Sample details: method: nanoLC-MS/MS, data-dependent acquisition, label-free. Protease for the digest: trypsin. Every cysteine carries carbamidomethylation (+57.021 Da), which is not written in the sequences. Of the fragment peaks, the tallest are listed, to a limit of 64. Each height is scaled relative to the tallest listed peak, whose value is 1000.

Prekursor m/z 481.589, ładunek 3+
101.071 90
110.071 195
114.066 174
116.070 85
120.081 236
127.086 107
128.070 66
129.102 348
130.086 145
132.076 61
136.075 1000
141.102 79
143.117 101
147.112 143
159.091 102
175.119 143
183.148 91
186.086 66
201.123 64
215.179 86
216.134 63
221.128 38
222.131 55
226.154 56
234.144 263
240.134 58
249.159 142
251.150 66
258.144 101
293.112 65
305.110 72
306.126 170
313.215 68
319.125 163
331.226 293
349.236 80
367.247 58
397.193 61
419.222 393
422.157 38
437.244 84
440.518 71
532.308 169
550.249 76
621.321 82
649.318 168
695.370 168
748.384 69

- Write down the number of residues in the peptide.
  It has 12 residues.

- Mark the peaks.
  147.11 -> y1 +K, 234.14 -> y2 +S, 419.22 -> y4 +GQ, 532.31 -> y5 +L, 695.37 -> y6 +Y, 258.14 -> b2 +KE, 550.25 -> b4 +EY, 649.32 -> b5 +V, 748.38 -> b6 +V, 129.10 -> y1-H2O, 130.09 -> y1-NH3, 216.13 -> y2-H2O, 240.13 -> b2-H2O, 621.32 -> a5, 186.09 -> internal GQ, 293.11 -> internal EY, 422.16 -> internal EEY, 101.07 -> Imm-Q, 136.08 -> Imm-Y

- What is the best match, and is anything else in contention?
  - KEEYVVYLGQSK (0.99)

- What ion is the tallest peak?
  The signal at m/z 136.075 is annotated Imm-Y: the immonium ion of tyrosine.

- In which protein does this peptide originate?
  Urokinase-type plasminogen activator (Plau, P29598), residues 233 to 244.

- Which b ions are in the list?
  b2, b4, b5 and b6.